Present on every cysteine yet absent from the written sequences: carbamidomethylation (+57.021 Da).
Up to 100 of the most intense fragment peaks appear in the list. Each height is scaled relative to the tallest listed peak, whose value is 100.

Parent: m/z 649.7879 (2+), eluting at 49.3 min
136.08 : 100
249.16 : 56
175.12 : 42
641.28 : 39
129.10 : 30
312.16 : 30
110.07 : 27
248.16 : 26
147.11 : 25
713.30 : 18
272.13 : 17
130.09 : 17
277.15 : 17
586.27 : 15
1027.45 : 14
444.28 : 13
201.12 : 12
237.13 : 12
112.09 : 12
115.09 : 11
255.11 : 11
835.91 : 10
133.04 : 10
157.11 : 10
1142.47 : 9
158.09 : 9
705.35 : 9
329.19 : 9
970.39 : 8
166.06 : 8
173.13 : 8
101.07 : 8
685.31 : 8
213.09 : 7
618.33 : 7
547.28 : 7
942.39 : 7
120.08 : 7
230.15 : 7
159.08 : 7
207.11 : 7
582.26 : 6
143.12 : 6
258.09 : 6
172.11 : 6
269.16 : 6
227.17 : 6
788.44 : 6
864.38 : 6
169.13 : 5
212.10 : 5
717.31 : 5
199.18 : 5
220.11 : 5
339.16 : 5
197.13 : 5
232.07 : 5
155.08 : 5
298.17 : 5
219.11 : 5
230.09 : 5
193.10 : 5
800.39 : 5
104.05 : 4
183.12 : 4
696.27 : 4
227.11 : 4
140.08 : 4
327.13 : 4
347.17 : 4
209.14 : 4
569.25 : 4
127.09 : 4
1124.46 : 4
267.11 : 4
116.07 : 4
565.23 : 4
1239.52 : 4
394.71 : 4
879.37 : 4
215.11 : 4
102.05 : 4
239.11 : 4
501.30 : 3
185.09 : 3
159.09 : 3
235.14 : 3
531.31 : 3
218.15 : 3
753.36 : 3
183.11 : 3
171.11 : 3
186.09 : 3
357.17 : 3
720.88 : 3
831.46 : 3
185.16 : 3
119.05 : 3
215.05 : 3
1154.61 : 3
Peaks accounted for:
* 104.05 = immonium M
* 112.09 = immonium R-NH3
* 120.08 = immonium F
* 133.04 = immonium C(cam)
* 136.08 = immonium Y
* 157.11 = y1-H2O
* 158.09 = y1-NH3
* 175.12 = y1
* 215.11 = y2-NH3
* 255.11 = b2-NH3
* 272.13 = b2
* 312.16 = y3-NH3
* 329.19 = y3
* 565.23 = b4-NH3
* 569.25 = y5-NH3
* 582.26 = b4
* 586.27 = y5
* 641.28 = precursor-NH3 2+
* 685.31 = a5
* 696.27 = b5-NH3
* 713.30 = b5
* 717.31 = y6
* 864.38 = y7
* 942.39 = a7
* 970.39 = b7
* 1027.45 = y8
* 1124.46 = b9
* 1142.47 = y9
Assignment: RDYFMPCPGR 0.99
Calculated mass: 1297.5696 Da
Source protein: Hemopexin (HPX, P02790)
Residues: 225-234
Species: Homo sapiens

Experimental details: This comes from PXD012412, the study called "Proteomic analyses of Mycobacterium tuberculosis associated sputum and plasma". Species in the dataset: Mycobacterium tuberculosis and Homo sapiens. Recorded for this sample: extract: FASP tryptic digest. Digestion of the proteins employed trypsin. Mass spectrometer Q Exactive, fragmentation HCD.